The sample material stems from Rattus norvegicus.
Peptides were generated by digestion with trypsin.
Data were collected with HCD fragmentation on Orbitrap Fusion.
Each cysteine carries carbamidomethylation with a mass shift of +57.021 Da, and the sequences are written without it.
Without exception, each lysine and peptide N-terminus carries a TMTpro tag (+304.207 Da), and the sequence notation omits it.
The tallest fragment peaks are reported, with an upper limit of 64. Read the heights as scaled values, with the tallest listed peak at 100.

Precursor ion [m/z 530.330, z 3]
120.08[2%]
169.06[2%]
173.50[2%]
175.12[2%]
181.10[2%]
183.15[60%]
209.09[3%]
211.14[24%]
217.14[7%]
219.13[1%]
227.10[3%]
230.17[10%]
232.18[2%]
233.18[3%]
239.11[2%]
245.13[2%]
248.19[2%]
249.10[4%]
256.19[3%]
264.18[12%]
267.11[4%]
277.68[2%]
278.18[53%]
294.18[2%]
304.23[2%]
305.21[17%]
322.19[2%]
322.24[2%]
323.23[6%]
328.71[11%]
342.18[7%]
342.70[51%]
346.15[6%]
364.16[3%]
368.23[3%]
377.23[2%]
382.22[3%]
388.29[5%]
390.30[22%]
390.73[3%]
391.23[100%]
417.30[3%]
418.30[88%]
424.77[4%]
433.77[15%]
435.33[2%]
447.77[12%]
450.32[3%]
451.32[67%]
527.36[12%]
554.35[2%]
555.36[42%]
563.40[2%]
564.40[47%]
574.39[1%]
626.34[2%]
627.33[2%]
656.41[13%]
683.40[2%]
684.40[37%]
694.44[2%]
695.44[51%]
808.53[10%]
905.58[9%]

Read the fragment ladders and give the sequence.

In neutral form, the 3+ precursor at m/z 530.330 has a mass of 1587.968 Da.

For the y series, read from the C-terminus and start from water plus a proton (19.018):
y1 451.32: +432.30 = K(+304.21)
y2 564.40: +113.08 = L/I
y3 695.44: +131.04 = M
y4 808.53: +113.09 = L/I
y5 905.58: +97.05 = P
Spacing between the final y ion and MH+: 683.40 = residues not identified by this step

Series: b; read from: N-terminus; start: a proton (1.007):
b1 418.30: +417.29 = L/I with the terminal +304.21
b2 555.36: +137.06 = H
b3 684.40: +129.04 = E

The peptide in the match is IHEPIMLK, at 1587.967 Da by calculation. Caveat: nothing in these steps tells L from I.

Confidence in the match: confident
Interpreted peaks: {"183.15": "internal-PI-CO", "209.09": "internal-EP-H2O", "211.14": "internal-PI", "217.14": "internal-IM-CO", "227.10": "internal-EP", "239.11": "internal-HE-CO", "245.13": "internal-IM", "249.10": "internal-HE-H2O", "267.11": "internal-HE", "278.18": "b2^2", "305.21": "tag ion", "342.18": "internal-PIM", "342.70": "b3^2", "346.15": "internal-HEP-H2O", "364.16": "internal-HEP", "382.22": "b4-H2O^2", "390.30": "a1", "391.23": "b4^2", "418.30": "b1", "447.77": "b5^2", "451.32": "y1", "527.36": "a2", "555.36": "b2", "564.40": "y2", "656.41": "a3", "684.40": "b3", "695.44": "y3", "808.53": "y4", "905.58": "y5"}